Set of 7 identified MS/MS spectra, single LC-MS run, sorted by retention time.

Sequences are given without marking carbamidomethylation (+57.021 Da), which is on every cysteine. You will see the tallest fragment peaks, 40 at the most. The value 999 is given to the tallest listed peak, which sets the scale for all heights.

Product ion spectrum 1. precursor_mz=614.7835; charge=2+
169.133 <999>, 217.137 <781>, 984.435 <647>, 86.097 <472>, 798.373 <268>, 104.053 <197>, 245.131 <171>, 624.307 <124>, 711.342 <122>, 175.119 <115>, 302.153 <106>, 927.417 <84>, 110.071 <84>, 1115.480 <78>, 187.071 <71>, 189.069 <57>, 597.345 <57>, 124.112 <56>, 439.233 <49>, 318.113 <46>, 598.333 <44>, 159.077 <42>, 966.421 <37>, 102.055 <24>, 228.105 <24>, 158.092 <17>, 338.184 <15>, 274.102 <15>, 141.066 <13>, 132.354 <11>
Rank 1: LMGESSGQTYR, 0.99
Elemental formula: C50H81N15O19S; Mass error: -2.4 ppm; Order taken from the database: G7-Q8
Fragment assignments: 217.14 a2; 984.44 y9; 86.10 L/I immonium; 798.37 y7; 104.05 M immonium; 245.13 b2; 624.31 y5; 711.34 y6; 175.12 y1; 302.15 b3; 927.42 y8; 1115.48 y10; 187.07 int. GE; 189.07 int. MG; 439.23 y3; 318.11 int. MGE; 159.08 int. GE-CO; 966.42 y9-H2O; 102.06 E immonium; 158.09 y1-NH3; 338.18 y2; 274.10 int. GES

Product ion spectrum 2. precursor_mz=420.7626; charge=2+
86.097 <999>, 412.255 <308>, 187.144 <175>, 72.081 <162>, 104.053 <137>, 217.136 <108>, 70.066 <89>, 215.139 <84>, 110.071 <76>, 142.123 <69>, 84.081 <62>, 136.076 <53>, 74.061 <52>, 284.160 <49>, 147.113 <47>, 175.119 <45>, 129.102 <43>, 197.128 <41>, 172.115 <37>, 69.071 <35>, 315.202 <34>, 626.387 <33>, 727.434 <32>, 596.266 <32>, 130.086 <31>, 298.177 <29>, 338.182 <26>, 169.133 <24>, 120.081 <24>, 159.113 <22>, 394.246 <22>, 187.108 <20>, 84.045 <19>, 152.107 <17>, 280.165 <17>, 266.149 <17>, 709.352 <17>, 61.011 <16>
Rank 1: ITTLPPAK, 0.99
Elemental formula: C39H69N9O11; Mass error: -1.2 ppm; Order taken from the database: T3-L4, P6-A7
Fragment assignments: 86.10 L/I immonium; 412.26 y4; 187.14 a2; 70.07 P immonium; 215.14 b2; 84.08 K-NH3 immonium; 74.06 T immonium; 147.11 y1; 129.10 y1-H2O; 197.13 b2-H2O; 315.20 y3; 626.39 y6; 727.43 y7; 130.09 y1-NH3; 298.18 b3-H2O; 394.25 y4-H2O; 266.15 int. PPA

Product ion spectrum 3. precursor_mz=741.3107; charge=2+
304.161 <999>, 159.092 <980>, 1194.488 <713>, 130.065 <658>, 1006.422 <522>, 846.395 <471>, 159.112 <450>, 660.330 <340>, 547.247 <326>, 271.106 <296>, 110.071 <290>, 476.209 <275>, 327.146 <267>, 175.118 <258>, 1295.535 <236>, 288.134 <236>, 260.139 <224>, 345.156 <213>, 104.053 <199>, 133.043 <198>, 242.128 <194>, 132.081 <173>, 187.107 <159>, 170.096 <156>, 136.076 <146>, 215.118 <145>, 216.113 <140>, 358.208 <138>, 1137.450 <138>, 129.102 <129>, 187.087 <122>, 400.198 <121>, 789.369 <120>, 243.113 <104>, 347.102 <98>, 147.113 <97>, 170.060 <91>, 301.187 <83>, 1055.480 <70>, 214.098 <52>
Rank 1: WTGMCGELAGDER, 0.99
Elemental formula: C60H92N18O22S2; Mass error: -0.4 ppm; Order taken from the database: M4-C5, G10-D11
Fragment assignments: 304.16 y2; 159.09 W immonium; 1194.49 y11; 1006.42 b9; 846.40 y8; 660.33 y6; 547.25 y5; 476.21 y4; 327.15 b3-H2O; 175.12 y1; 1295.54 y12; 288.13 b2; 260.14 a2; 345.16 b3; 104.05 M immonium; 133.04 C(cam) immonium; 789.37 y7; 347.10 int. CGE

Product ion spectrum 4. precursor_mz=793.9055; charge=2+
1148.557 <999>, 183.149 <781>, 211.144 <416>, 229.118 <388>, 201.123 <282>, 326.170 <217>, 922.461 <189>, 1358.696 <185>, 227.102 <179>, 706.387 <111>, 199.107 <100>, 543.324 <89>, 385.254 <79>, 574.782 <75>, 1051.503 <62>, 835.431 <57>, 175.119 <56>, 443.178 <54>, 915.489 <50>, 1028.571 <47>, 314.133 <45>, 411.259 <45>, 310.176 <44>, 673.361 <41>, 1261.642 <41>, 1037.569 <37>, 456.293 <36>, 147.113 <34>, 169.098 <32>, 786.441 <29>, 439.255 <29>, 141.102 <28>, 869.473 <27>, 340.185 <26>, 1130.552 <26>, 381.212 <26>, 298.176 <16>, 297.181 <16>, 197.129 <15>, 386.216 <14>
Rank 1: VEPLPESEYSAPLR, 0.99
Elemental formula: C71H111N17O24; Mass error: -1.5 ppm; Order taken from the database: V1-E2, P12-L13
Fragment assignments: 1148.56 y10; 183.15 int. PL-CO; 211.14 int. PL; 229.12 b2; 201.12 a2; 326.17 b3; 922.46 y8; 1358.70 y12; 227.10 int. EP; 706.39 y6; 199.11 int. EP-CO; 543.32 y5; 385.25 y3; 574.78 y10²⁺; 1051.50 y9; 835.43 y7; 175.12 y1; 443.18 int. PESE; 314.13 int. PES; 411.26 a4; 1261.64 y11; 456.29 y4; 169.10 int. AP; 439.26 b4; 141.10 int. AP-CO; 340.19 int. EPL; 1130.55 y10-H2O; 298.18 a3
Likely interfering peptide: LDDNTIEISVTPNR [z=2] - 386.22 y3; 673.36 y6; 786.44 y7; 915.49 y8; 1028.57 y9

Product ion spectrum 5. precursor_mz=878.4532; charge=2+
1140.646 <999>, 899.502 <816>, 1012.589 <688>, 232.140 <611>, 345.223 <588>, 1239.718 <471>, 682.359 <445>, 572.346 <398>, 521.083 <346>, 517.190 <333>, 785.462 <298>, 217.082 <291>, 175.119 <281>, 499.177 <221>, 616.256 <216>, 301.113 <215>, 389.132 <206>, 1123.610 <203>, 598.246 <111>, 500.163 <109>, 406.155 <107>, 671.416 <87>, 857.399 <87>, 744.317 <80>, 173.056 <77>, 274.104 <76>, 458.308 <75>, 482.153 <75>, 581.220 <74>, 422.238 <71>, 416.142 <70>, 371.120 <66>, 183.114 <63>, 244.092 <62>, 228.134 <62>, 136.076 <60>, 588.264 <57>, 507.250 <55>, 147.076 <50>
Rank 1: TDGDQVQINNVNILGR, 0.99
Elemental formula: C72H122N24O27; Mass error: +0.4 ppm; Order taken from the database: T1-D2
Fragment assignments: 1140.65 y10; 899.50 y8; 1012.59 y9; 232.14 y2; 345.22 y3; 1239.72 y11; 572.35 y5; 517.19 b5; 785.46 y7; 217.08 b2; 175.12 y1; 499.18 b5-H2O; 616.26 b6; 301.11 int. GDQ; 389.13 b4; 1123.61 y10-NH3; 598.25 b6-H2O; 500.16 b5-NH3; 671.42 y6; 857.40 b8; 744.32 b7; 173.06 int. DG; 274.10 b3; 458.31 y4; 416.14 int. DGDQ; 371.12 b4-H2O; 244.09 int. DQ; 228.13 int. QV; 588.26 a6

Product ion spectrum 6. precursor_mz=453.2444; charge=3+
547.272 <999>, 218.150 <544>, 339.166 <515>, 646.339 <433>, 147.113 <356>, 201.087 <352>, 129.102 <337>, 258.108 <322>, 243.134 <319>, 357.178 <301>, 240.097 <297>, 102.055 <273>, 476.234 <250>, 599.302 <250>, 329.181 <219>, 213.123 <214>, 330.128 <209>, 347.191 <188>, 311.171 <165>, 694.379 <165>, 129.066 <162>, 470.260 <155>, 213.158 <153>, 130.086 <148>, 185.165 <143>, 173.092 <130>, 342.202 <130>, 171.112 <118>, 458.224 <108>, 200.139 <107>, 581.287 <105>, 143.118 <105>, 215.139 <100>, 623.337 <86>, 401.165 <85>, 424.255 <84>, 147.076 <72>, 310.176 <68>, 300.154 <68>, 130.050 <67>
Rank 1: EQVLEIVAEEAK, 0.99
Elemental formula: C59H100N14O22; Mass error: -1.7 ppm; Order taken from the database: E1-Q2
Fragment assignments: 547.27 y5; 218.15 y2; 339.17 b3-H2O; 646.34 y6; 147.11 y1; 201.09 int. AE; 129.10 y1-H2O; 258.11 b2; 243.13 int. LE; 357.18 b3; 240.10 b2-H2O; 102.06 a1; 476.23 y4; 599.30 b5; 329.18 a3; 330.13 int. AEE; 347.19 y3; 694.38 b6-H2O; 470.26 b4; 213.16 int. VL; 130.09 y1-NH3; 185.17 int. VL-CO; 173.09 int. AE-CO; 342.20 int. VLE; 171.11 int. VA; 458.22 y4-H2O; 200.14 y2-H2O; 581.29 b5-H2O; 143.12 int. VA-CO; 215.14 int. LE-CO; 401.17 int. AEEA; 300.15 int. VAE

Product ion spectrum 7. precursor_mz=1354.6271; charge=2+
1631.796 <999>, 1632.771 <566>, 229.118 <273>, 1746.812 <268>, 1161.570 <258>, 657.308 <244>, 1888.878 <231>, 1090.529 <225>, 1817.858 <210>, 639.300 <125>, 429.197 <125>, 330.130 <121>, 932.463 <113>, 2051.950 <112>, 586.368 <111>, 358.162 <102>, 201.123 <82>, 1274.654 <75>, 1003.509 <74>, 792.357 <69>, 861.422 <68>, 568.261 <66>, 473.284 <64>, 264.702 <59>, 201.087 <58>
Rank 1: EVVEEAYAADPEMIASAACDIQAVR, 0.99
Elemental formula: C114H182N30O42S2; Mass error: -2.7 ppm; Order taken from the database: E1-V2, V3-A6, P11-M13, C19-D20, Q22-R25
Fragment assignments: 1631.80 y15; 229.12 b2; 1746.81 y16; 1161.57 y11; 657.31 b6; 1888.88 y18; 1090.53 y10; 1817.86 y17; 639.30 b6-H2O; 429.20 int. VEEA; 330.13 int. EEA; 932.46 y8; 2051.95 y19; 586.37 y5; 358.16 int. VEE; 201.12 a2; 1274.65 y12; 1003.51 y9; 861.42 y7; 568.26 b5-H2O; 473.28 y4; 201.09 int. EA

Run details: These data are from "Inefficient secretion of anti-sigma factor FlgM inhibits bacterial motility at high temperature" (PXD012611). Organism(s): Escherichia coli. Conditions of this sample: run type: fraction series; material: cells; pool: peptides of all growth temperatures (37°C and 42°C); extract: high pH reversed-phase peptide fraction. The peptides result from digestion with trypsin. The peptides were measured on Q Exactive.